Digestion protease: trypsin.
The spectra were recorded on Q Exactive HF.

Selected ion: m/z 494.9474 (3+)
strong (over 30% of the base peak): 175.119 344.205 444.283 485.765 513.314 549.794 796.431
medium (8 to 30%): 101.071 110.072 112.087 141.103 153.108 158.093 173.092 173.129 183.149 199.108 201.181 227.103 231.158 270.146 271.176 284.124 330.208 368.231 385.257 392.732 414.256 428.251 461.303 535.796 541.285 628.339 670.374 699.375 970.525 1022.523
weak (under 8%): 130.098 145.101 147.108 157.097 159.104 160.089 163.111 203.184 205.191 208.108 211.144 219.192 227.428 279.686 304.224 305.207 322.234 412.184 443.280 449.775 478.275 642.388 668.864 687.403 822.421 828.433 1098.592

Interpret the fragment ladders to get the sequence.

Given a precursor m/z of 494.9474 and a charge of 3+, the neutral mass equals 1481.820 Da.

y ions in order from the C-terminus, measured from water plus a proton (19.018):
y1 175.119: +156.101 = R
y3 385.257: +210.138 = possibly L/I + P (order not shown)
y4 513.314: +128.057 = Q
y5 628.339: +115.025 = D
y6 699.375: +71.036 = A
y7 796.431: +97.056 = P
y9 1022.523: +226.092 = possibly E + P (order not shown)
End of the y ladder to MH+: 460.30 = R with the terminal +304.21

Series: b; read from: N-terminus; start: a proton (1.007):
b 687.403: +686.396 = an unassigned stretch
b 970.525: +283.122 = possibly P + W (order not shown)
b 1098.592: +128.067 = Q
The gap from the last b ion to the whole peptide (MH+, less water) is 366.23, which corresponds to an unassigned stretch

Together the steps give (+304.21)-R<gap 226.092>PADQ<gap 210.138>R, with each open stretch written as its mass.

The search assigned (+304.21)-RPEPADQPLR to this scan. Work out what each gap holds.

Gap 226.092 -> PE (226.095)
Gap 210.138 -> PL (210.137)
Total: 1481.826 Da calculated, 1481.820 Da from the precursor.

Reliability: 99%
Peak annotations: b(6)++ (485.765); y(1)+ (175.119); y(4)+ (513.314); y(7)+ (796.431); b(3)++ (344.205); b(7)++ (549.794); Q immonium (101.071); b(1)++ (231.158); y(9)+ (1022.523); b(5)++ (428.251); y(3)+ (385.257); y(3)-NH3+ (368.231); b(6)+ (970.525); R-NH3 immonium (112.087); int. PE-CO (199.108); b(4)++ (392.732); b(3)-NH3+ (670.374); int. PAD (284.124); int. PE (227.103); y(2)-NH3+ (271.176); y(5)+ (628.339); y(6)+ (699.375); y(1)-NH3+ (158.093); int. PL-CO (183.149); b(7)-NH3++ (541.285); int. PL (211.144); b(3)+ (687.403); int. PADQ (412.184); b(7)+ (1098.592); b(2)++ (279.686)